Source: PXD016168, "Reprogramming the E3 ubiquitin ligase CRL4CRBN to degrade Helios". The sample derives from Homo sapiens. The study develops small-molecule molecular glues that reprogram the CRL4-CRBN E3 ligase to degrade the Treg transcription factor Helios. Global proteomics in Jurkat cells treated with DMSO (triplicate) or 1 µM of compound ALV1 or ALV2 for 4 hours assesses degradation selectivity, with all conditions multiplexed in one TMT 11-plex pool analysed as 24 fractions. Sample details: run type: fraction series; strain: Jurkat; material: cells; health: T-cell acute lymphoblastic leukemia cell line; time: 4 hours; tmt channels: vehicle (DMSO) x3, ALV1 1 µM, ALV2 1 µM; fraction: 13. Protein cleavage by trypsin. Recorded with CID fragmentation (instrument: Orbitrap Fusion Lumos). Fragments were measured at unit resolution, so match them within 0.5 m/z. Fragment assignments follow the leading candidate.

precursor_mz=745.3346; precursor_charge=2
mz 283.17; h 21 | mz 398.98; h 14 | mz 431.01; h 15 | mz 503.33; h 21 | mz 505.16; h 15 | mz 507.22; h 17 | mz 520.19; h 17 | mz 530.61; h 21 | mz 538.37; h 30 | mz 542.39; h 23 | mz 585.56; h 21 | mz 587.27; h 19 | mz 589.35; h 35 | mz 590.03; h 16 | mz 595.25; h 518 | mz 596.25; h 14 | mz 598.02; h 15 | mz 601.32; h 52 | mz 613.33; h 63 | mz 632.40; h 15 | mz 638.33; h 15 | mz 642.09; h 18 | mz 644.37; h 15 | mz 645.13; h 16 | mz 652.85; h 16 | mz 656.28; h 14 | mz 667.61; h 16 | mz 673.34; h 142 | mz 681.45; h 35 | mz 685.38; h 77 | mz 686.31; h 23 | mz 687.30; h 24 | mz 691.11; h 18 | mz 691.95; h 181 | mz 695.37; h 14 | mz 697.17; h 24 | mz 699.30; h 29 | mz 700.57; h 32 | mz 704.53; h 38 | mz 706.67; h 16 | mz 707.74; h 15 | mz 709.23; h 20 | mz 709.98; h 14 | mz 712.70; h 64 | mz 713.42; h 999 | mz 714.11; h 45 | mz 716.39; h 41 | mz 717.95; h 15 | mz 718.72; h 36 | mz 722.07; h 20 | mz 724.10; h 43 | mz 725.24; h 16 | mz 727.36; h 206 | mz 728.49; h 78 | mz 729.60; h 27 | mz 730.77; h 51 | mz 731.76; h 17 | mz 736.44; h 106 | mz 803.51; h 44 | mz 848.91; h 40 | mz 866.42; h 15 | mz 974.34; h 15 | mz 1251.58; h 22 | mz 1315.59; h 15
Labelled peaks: 687.30: y(5); 503.33: b(2); 803.51: b(5); 589.35: a(3); 736.44: p-H2O 2+
ID: (tmt)-C(cam)INGEYM(ox)SDR [0.90]
Modifications: a TMT 6/10/11-plex tag on the N-terminus, carbamidomethylation on C1 and oxidation on M7; Calculated monoisotopic mass: 1488.6540 Da; Error: +0.4 ppm; From protein: Double-stranded RNA-specific editase 1 (ADARB1, P78563); Protein positions: 377-386; Observed mass: 1488.655 Da; Residues the ladder does not order: C1-I2, N3-E5, Y6-R10